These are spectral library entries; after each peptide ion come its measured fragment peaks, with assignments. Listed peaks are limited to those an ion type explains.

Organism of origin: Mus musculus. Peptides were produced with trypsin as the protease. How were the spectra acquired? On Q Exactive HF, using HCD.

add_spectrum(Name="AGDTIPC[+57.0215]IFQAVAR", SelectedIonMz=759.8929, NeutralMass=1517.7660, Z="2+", peakList=[(120.081, 40, "Imm-F"), (129.066, 7, "b2+"), (158.093, 12, "y1-NH3+"), (175.119, 18, "y1+"), (242.149, 9, "internal AVA"), (244.094, 12, "b3+"), (246.157, 5, "y2+"), (327.129, 24, "b4-H2O+"), (345.141, 12, "b4+"), (440.215, 11, "b5-H2O+"), (531.280, 14, "y9++"), (691.384, 9, "y6+"), (804.460, 8, "y7+"), (964.498, 9, "y8+"), (975.470, 7, "b9+"), (1044.544, 6, "y9-NH3+"), (1061.556, 100, "y9+")])
How sure: almost certain, 99%